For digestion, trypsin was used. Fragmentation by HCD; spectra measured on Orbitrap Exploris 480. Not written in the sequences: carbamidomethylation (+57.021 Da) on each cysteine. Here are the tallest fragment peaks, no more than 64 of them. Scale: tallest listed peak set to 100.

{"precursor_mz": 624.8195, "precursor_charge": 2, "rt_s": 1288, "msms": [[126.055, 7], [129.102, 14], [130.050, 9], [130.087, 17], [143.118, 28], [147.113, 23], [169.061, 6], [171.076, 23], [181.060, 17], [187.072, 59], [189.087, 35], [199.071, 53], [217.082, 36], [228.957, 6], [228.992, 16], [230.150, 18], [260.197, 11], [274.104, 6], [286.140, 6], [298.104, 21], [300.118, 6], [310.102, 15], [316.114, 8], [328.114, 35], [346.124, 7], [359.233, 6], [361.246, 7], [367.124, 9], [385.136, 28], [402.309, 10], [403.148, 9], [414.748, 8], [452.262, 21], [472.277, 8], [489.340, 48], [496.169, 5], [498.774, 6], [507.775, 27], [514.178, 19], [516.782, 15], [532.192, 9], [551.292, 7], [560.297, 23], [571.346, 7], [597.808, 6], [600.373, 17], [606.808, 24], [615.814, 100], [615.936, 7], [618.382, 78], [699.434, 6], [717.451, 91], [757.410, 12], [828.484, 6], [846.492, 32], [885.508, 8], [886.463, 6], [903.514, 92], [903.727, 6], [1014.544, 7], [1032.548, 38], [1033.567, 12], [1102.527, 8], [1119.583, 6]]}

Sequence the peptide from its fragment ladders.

Neutral mass 1247.624 Da (precursor m/z 624.8195, 2+).

y fragments, read from the C-terminus, starting with one water and one proton (19.018):
y1 147.113: +128.095 = K
y2 260.197: +113.084 = L/I
y3 402.309: +142.112 = K(+14.02)
y4 489.340: +87.031 = S
y5 618.382: +129.042 = E
y6 717.451: +99.069 = V
y7 846.492: +129.041 = E
y8 903.514: +57.022 = G
y9 1032.548: +129.034 = E
y10 1119.583: +87.035 = S
Taking the last y ion from MH+ leaves 129.05 = E

The b-ion series, read from the N-terminus, with a start of 1.007 (one proton):
b2 217.082: +216.075 = a gap that could be D + T, or E + S
b3 346.124: +129.042 = E
b4 403.148: +57.024 = G
b5 532.192: +129.044 = E
b(n) 1102.527: +570.335 = a gap of unknown composition
Mass difference, last b ion to MH+ minus H2O: 128.09 = K

The sequence assigned to this spectrum is ESEGEVESK[Methyl]LK, and its computed mass is 1247.625 Da. These steps cannot tell L from I.

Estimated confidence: 90%
Ion assignments: 129.102 = y1-H2O+ | 130.087 = y1-NH3+ | 147.113 = y1+ | 169.061 = internal-EG-H2O | 187.072 = internal-EG | 189.087 = a2+ | 199.071 = b2-H2O+ | 217.082 = b2+ | 230.150 = internal-SK[Methyl] | 260.197 = y2+ | 274.104 = internal-SEG | 286.140 = internal-GEV | 298.104 = internal-EGE-H2O | 316.114 = internal-EGE | 328.114 = b3-H2O+ | 346.124 = b3+ | 359.233 = y6++ | 385.136 = b4-H2O+ | 402.309 = y3+ | 403.148 = b4+ | 414.748 = y7-H2O++ | 452.262 = y8++ | 472.277 = internal-ESK[Methyl]L | 489.340 = y4+ | 507.775 = y9-H2O++ | 514.178 = b5-H2O+ | 516.782 = y9++ | 532.192 = b5+ | 551.292 = y10-H2O++ | 560.297 = y10++ | 600.373 = y5-H2O+ | 615.814 = p-H2O++ | 618.382 = y5+ | 699.434 = y6-H2O+ | 717.451 = y6+ | 828.484 = y7-H2O+ | 846.492 = y7+ | 885.508 = y8-H2O+ | 903.514 = y8+ | 1014.544 = y9-H2O+ | 1032.548 = y9+ | 1102.527 = b10+ | 1119.583 = y10+